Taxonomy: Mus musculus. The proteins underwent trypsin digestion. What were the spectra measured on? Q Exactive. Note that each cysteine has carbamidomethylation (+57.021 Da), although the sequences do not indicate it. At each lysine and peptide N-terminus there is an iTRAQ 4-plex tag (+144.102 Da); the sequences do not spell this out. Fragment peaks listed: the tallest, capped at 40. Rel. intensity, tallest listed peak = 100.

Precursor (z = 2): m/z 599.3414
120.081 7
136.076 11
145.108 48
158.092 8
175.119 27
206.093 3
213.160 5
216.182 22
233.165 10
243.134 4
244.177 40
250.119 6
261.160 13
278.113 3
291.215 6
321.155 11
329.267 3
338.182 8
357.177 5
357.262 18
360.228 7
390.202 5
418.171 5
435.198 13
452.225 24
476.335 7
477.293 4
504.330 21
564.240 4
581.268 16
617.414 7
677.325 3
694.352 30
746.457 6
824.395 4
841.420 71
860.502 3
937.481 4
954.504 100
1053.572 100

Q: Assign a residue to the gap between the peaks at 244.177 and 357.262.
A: Gap: 113.085 | Match: leucine or isoleucine (L/I) | Residue mass: 113.084

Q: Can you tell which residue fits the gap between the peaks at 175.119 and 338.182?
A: The interval measures 163.063 and matches tyrosine (Y), residue mass 163.063.

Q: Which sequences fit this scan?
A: VIFLENYR
Estimated confidence: 0.99

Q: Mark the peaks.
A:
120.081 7 imm(F)
136.076 11 imm(Y)
145.108 48 intact tag
158.092 8 y1-NH3
175.119 27 y1
206.093 3 unknown
213.160 5 unknown
216.182 22 a1
233.165 10 internal-IF-CO
243.134 4 internal-LE
244.177 40 b1
250.119 6 internal-NY-CO
261.160 13 internal-IF
278.113 3 internal-NY
291.215 6 unknown
321.155 11 y2-NH3
329.267 3 a2
338.182 8 y2
357.177 5 internal-LEN
357.262 18 b2
360.228 7 unknown
390.202 5 internal-FLE
418.171 5 unknown
435.198 13 y3-NH3
452.225 24 y3
476.335 7 a3
477.293 4 unknown
504.330 21 b3
564.240 4 y4-NH3
581.268 16 y4
617.414 7 b4
677.325 3 y5-NH3
694.352 30 y5
746.457 6 b5
824.395 4 y6-NH3
841.420 71 y6
860.502 3 b6
937.481 4 y7-NH3
954.504 100 y7
1053.572 100 unknown

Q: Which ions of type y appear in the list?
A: y1, y2, y3, y4, y5, y6 and y7.